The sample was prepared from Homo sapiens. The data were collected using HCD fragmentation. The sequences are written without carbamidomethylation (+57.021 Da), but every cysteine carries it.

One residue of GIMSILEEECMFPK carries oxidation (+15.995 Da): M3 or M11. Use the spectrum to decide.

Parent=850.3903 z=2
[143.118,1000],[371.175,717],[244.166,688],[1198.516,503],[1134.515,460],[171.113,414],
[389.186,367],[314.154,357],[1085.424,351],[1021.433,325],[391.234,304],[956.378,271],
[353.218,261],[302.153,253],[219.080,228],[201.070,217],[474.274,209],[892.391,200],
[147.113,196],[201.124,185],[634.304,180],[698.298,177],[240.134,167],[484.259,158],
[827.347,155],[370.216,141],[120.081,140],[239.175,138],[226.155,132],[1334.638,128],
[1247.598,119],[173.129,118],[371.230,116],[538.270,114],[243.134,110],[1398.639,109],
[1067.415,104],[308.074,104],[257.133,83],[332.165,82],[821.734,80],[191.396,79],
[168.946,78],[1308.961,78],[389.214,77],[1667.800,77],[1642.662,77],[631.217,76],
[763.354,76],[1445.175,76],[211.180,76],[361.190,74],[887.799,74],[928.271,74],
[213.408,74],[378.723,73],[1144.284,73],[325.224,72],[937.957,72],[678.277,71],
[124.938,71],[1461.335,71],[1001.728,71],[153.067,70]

The fragment evidence, b4+ at 389.186, y8+ at 1085.424 and y9+ at 1198.516, agrees with M11 but not with M3. The modified site is M11, giving GIMSILEEECM(ox)FPK.

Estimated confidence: almost certain, 99%
What each peak is: a2+ 143.118; b4-H2O+ 371.175; y2+ 244.166; y9+ 1198.516; y9-CH4SO+ 1134.515; b2+ 171.113; b4+ 389.186; internal IMS-H2O 314.154; y8+ 1085.424; y8-CH4SO+ 1021.433; y3+ 391.234; y7+ 956.378; b3+ 302.153; internal MS 219.080; internal MS-H2O 201.070; y4-CH4SO+ 474.274; y7-CH4SO+ 892.391; y1+ 147.113; internal SI 201.124; y5-CH4SO+ 634.304; y5+ 698.298; b5-H2O+ 484.259; y6+ 827.347; immonium F 120.081; y2-H2O+ 226.155; y11-CH4SO+ 1334.638; y10-CH4SO+ 1247.598; internal SI-CO 173.129; y4+ 538.270; internal LE 243.134; y11+ 1398.639; y8-H2O+ 1067.415; internal CM(ox) 308.074; internal IMS 332.165; a4+ 361.190